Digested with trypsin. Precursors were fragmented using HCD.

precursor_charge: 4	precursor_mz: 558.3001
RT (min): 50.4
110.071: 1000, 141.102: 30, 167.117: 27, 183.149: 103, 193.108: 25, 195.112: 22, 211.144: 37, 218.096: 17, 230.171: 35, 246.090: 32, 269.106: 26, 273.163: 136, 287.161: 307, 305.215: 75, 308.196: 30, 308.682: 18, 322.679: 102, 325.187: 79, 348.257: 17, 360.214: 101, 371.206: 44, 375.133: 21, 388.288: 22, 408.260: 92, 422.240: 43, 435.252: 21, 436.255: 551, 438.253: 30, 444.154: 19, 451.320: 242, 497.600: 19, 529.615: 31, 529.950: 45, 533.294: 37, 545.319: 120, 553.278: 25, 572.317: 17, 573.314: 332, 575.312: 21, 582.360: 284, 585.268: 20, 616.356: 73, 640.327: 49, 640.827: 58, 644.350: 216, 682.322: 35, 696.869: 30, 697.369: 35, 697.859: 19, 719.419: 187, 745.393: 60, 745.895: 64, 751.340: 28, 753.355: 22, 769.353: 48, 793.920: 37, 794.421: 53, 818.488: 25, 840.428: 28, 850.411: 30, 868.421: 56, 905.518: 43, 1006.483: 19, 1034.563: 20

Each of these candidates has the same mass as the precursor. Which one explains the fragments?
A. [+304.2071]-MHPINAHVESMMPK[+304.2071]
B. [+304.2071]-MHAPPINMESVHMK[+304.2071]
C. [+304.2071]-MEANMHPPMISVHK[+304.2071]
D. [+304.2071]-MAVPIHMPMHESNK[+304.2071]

Option B, [+304.2071]-MHAPPINMESVHMK[+304.2071]. Looking at matched b and y ions, we get 4 for A, 19 for B, 2 for C and 3 for D.

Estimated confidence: almost certain, 99%
Peak assignments:
ion	m/z
y1 +K[+304.2071]	451.320
y2 +M	582.360
y3 +H	719.419
y3(2+)	360.214
y4 +V	818.488
y5 +S	905.518
y6 +E	1034.563
y8(2+) +NM	640.327
y9(2+) +I	696.869
y10(2+) +P	745.393
y11(2+) +P	793.920
y11(3+)	529.615
b1 +[+304.2071]-M	436.255
b2 +H	573.314
b2(2+)	287.161
b3 +A	644.350
b3(2+)	322.679
b4(2+) +P	371.206
b7(2+) +PIN	533.294
a1	408.260
a2	545.319
a3	616.356
int(PP-28)	167.117
int(PI-28)	183.149
int(PP)	195.112
int(PI)	211.144
int(NM-28)	218.096
int(NM)	246.090
int(HM)	269.106
int(PPI)	308.196
int(PIN)	325.187
int(NME)	375.133
int(PPIN)	422.240
int(PPINM)	553.278
int(PINME)	585.268
int(PPINME)	682.322
imm H	110.071
whole tag	305.215
y11(3+) M+1	529.950
y8(2+) M+1	640.827
y9(2+) M+1	697.369
y10(2+) M+1	745.895
y11(2+) M+1	794.421